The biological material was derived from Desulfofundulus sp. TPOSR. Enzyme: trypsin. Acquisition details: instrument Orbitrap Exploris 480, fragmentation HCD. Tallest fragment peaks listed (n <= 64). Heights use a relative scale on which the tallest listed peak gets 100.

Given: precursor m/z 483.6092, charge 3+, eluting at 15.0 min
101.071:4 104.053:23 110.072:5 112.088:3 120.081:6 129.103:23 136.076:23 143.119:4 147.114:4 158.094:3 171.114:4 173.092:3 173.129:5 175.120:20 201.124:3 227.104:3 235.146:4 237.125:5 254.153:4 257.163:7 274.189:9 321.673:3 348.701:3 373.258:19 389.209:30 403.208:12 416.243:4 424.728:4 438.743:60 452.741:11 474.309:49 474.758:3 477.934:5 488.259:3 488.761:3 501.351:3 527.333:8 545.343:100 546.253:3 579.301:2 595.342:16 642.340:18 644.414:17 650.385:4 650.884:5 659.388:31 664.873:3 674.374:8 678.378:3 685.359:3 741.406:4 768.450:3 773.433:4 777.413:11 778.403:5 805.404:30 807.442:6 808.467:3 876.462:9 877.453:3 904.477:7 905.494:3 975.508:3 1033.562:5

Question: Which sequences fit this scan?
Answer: {"MKRPEYVATVVR": "confident, 99%"}

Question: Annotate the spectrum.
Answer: 545.343 [y5], 474.309 [y4], 659.388 [y11++], 805.404 [b6], 104.053 [imm. M], 136.076 [imm. Y], 175.120 [y1], 373.258 [y3], 642.340 [b5], 644.414 [y6], 595.342 [y10++], 403.208 [b6++], 777.413 [a6], 452.741 [b7++], 274.189 [y2], 527.333 [y5-H2O], 904.477 [b7], 257.163 [y2-NH3], 477.934 [prec-NH3+++], 650.884 [y11-NH3++], 173.129 [int. TV-CO], 1033.562 [y9], 143.119 [int. VA-CO], 650.385 [y11-H2O++], 171.114 [int. VA], 416.243 [b3], 201.124 [int. TV], 112.088 [imm. R-NH3], 321.673 [b5++], 158.094 [y1-NH3], 173.092 [int. AT], 975.508 [b8], 227.104 [int. PE], 488.761 [b8++ iso1], 488.259 [b8++]

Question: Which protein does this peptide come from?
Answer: Peptidase U32 (GFC01_16195, A0A6N7IUL3, Desulfofundulus thermobenzoicus), residues 255 to 266 (not unique: other genes encoding it, 1).

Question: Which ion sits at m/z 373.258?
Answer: The ion observed at m/z 373.258 is y3. It represents the last 3 residues (VVR), charge 1+.

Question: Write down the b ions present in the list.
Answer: b3, b5, b6, b7 and b8.